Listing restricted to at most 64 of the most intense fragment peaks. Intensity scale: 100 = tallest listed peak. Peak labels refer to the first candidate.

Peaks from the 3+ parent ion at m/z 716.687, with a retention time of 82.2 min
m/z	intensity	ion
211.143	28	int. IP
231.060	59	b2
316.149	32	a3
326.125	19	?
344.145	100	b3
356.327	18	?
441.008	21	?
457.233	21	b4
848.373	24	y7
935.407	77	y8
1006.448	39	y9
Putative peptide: N[+0.9840]DLIPLFTNLASDEQDSVR
Confidence: 85%
Modified residues: deamidation on N1 | Molecular formula: C92H146N24O35 | Monoisotopic mass: 2147.0382 Da | Cleavages seen: 6 of 18 | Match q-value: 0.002 | Precursor neutral mass: 2147.039 Da

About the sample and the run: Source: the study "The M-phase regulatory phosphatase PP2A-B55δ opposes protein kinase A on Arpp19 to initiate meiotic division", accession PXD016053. Derived from Xenopus laevis. The study asks which phosphatase dephosphorylates Arpp19 at serine 109 to release Xenopus oocytes from prophase arrest in response to progesterone, and identifies PP2A-B55δ. Proteomic analysis by LC-MS/MS was used in support of this work. Proteins were subjected to digestion with trypsin. The spectra were recorded on Q Exactive Plus.